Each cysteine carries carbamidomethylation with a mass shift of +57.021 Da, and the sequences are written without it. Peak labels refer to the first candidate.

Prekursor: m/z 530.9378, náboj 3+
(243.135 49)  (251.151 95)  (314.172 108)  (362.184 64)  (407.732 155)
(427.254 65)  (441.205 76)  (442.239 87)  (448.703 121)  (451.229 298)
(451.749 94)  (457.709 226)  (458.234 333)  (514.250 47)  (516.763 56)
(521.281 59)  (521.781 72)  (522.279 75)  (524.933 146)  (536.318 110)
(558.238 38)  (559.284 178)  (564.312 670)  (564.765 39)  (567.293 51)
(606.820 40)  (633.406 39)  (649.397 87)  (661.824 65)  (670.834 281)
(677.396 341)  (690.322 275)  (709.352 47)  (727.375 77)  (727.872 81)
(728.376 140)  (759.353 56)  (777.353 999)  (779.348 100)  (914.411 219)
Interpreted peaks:
  458.234 y4
  559.284 y5 +T
  690.322 y6 +M
  777.353 y7 +S
  914.411 y8 +H
  457.709 y8++
  514.250 y9++ +I
  670.834 y12++ +EAI
  727.375 y13++ +I
  251.151 b2 +HI
  451.229 b4 +EA
  564.312 b5 +I
  677.396 b6 +I
  407.732 b7++ +H
  516.763 b9++ +SM
  567.293 b10++ +T
  441.205 y4-NH3
  448.703 y8-H2O++
  661.824 y12-H2O++
  362.184 b3-H2O
  442.239 b8-H2O++
  536.318 a5
  649.397 a6
  524.933 precursor-H2O+++
  243.135 int(IE)
  314.172 int(IEA)
  427.254 int(IEAI)
  727.872 y13++ 13C
  728.376 y13++ 13C2
Peptide candidates:
1) HIEAIIHSMTPGER, near certain
Mods: none; Chemical formula: C68H111N21O21S; Precursor mass error: -4.3 ppm; Bond coverage: 9 of 13; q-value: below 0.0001; Neutral mass: 1589.792 Da

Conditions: Organism of origin: Flavobacterium sp. F52. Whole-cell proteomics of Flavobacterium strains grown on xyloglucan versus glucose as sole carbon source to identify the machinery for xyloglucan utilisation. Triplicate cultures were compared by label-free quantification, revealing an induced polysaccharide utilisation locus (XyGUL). Recorded for this sample: strain: DSM2064 (UW101); material: whole cells; medium: minimal A medium with xyloglucan. The sample was digested using trypsin. Instrument for these spectra: Orbitrap Fusion.